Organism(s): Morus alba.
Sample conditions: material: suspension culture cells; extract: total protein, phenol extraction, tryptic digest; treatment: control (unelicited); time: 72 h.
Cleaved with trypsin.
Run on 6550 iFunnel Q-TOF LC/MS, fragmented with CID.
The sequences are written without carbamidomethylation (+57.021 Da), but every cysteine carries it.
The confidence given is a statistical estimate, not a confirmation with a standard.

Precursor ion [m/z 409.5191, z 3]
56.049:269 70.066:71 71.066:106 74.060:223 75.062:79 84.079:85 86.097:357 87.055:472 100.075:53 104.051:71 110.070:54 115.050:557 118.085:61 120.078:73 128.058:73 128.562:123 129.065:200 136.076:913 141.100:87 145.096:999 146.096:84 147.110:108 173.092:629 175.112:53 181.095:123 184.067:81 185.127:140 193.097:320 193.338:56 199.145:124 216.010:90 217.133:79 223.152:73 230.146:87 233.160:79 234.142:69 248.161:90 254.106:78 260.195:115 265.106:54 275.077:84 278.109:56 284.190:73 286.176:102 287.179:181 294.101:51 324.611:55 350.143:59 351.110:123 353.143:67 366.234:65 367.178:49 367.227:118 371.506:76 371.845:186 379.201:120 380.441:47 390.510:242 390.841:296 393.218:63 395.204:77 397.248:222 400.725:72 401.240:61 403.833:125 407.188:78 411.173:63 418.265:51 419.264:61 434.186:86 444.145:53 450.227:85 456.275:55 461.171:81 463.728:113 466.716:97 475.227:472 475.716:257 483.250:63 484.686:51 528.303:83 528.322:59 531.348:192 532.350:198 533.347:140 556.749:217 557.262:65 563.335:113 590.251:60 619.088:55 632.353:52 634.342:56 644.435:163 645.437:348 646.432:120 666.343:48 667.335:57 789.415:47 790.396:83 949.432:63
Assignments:
| m/z | ion |
|---|---|
| 136.076 | imm Y |
| 115.050 | b2 |
| 87.055 | a2 |
| 475.227 | y7²⁺ |
| 86.097 | imm L/I |
| 390.841 | y9³⁺ iso1 |
| 390.510 | y9³⁺ |
| 74.060 | y1²⁺ |
| 397.248 | y3 |
| 556.749 | y8²⁺ |
| 260.195 | y2 |
| 147.110 | y1 |
| 466.716 | y7-NH3²⁺ |
| 84.079 | imm K-NH3 |
| 528.303 | y4 |
| 395.204 | y6²⁺ |
| 371.506 | y8³⁺ |
| 120.078 | imm F |
| 104.051 | imm M |
| 949.432 | y7 |
| 278.109 | b3 |
| 110.070 | imm H |
| 789.415 | y6 |
Proposed peptide: GGYCNFMHLK, almost certain
Modified residues: only the fixed ones
Formula: C54H79N15O14S2
Explained intensity: 36%
Bonds covered: 8 of 9
Neutral mass: 1225.535 Da
Residues the ladder does not order: N5-F6